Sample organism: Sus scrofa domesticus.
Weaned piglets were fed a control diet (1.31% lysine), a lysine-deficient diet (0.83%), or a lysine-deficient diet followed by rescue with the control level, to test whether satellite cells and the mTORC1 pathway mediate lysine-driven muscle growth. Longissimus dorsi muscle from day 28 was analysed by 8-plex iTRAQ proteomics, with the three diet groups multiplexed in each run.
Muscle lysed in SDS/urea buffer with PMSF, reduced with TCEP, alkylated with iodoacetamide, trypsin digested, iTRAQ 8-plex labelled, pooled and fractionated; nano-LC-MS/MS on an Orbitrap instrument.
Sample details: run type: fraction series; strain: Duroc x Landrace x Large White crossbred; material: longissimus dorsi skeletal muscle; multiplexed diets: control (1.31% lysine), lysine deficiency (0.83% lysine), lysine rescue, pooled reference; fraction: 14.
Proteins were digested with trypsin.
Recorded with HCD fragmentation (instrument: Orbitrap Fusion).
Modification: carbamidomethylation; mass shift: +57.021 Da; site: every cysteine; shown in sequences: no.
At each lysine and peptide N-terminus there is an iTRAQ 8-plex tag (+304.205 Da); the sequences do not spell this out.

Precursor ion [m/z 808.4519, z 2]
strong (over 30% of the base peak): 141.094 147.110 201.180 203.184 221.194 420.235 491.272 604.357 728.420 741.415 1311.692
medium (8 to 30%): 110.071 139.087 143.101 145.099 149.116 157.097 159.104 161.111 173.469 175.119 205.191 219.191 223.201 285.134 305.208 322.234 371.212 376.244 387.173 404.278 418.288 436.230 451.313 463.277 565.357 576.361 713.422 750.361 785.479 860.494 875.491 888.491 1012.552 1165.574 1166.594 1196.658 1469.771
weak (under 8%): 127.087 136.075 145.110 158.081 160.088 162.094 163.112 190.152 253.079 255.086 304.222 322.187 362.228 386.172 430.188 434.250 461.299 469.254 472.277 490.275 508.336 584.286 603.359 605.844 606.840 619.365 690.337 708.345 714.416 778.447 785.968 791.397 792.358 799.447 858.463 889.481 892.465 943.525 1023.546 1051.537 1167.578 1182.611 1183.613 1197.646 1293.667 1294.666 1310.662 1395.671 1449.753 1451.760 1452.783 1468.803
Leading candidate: DAIHFYNK
Match confidence: very strong, 99%
Elemental formula: C61[13C]14H114N18[15N]2O19 | Error: -5.4 ppm | Measured neutral mass: 1614.889 Da
What each peak is: 420.235 (b1), 491.272 (b2), 604.357 (b3), 741.415 (b4), 728.420 (y3), 576.361 (a3), 451.313 (y1), 305.208 (tag ion), 110.071 (imm H), 888.491 (b5), 1012.552 (y5), 875.491 (y4), 713.422 (a4), 463.277 (a2), 565.357 (y2), 371.212 (b4²⁺), 1165.574 (b7), 1196.658 (y7), 1051.537 (b6), 322.187 (internal-AIH), 1023.546 (a6), 799.447 (precursor-H2O²⁺), 136.075 (imm Y), 469.254 (internal-AIHF), 858.463 (y4-NH3)